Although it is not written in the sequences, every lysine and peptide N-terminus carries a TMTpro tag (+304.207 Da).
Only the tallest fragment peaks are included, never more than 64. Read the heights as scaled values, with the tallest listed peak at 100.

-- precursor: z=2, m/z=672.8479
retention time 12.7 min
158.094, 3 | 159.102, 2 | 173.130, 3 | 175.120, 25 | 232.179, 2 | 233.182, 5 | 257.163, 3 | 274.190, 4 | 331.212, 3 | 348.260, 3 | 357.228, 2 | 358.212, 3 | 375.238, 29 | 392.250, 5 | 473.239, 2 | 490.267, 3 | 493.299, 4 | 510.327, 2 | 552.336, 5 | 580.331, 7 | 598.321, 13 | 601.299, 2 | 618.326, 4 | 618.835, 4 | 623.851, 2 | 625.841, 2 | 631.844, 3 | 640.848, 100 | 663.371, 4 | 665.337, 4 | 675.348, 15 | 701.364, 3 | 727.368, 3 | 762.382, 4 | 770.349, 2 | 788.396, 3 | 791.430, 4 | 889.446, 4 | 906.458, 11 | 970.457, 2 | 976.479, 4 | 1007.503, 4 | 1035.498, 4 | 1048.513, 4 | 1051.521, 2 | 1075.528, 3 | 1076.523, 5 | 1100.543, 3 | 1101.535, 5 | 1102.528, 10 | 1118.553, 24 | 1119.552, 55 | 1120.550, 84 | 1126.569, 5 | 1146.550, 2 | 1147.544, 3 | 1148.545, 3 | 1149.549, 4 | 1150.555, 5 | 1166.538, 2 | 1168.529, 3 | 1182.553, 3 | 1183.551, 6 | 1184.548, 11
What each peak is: 175.12 -> y1, 274.19 -> y2, 375.24 -> y3, 490.27 -> y4, 618.33 -> y5, 392.25 -> b1, 493.30 -> b2, 580.33 -> b3, 727.37 -> b4, 970.46 -> b6, 158.09 -> y1-17, 257.16 -> y2-17, 357.23 -> y3-18, 358.21 -> y3-17, 473.24 -> y4-17, 601.30 -> y5-17, 701.36 -> y6-64, 788.40 -> y7-64, 889.45 -> y8-64, 663.37 -> b4-64, 791.43 -> b5-64, 906.46 -> b6-64, 1007.50 -> b7-64, 552.34 -> a3, 640.85 -> precursor-64^2
Possible identities: {"STSM(ox)QDTVR": "99%"}
Elemental formula: C47[13C]7H94N14[15N]2O21S
Explained intensity: 43%
Protein's organism: Mus musculus
Neutral mass: 1343.681 Da

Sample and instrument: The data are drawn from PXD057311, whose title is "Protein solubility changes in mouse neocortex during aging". The sample analysed here came from Mus musculus. The study examines how protein solubility changes in mouse neocortex during aging, profiling the insoluble proteome (insolubilome) as a readout of proteostasis. Neocortex tissue fractions from mice of different ages were labelled with 18-plex TMT, pooled and fractionated, so every run contains all conditions. The sample: run type: fraction series; material: neocortex; fraction: basic pH fraction 30. The peptides result from digestion with trypsin. The measurements used Orbitrap Exploris 480 as the mass spectrometer and HCD for fragmentation.